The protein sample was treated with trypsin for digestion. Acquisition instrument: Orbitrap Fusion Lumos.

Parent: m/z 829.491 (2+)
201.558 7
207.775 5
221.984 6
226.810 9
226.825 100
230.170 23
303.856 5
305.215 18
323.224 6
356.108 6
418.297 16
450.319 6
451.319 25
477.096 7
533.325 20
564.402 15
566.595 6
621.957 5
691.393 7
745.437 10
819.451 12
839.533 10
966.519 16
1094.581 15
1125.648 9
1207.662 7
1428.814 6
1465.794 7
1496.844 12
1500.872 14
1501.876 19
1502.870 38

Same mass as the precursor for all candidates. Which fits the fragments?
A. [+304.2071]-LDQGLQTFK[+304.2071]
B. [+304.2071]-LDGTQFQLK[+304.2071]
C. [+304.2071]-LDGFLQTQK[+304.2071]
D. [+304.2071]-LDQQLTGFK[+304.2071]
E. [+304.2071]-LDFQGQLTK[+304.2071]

Choice B ([+304.2071]-LDGTQFQLK[+304.2071]). The counts of b and y ions that match are 5 for A, 11 for B, 5 for C, 5 for D and 5 for E.

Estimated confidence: 0.99
Marked peaks: 451.319 = y1 | 564.402 = y2 | 839.533 = y4 | 1125.648 = y7 | 418.297 = b1 | 533.325 = b2 | 691.393 = b4 | 819.451 = b5 | 966.519 = b6 | 1094.581 = b7 | 1207.662 = b8 | 305.215 = intact tag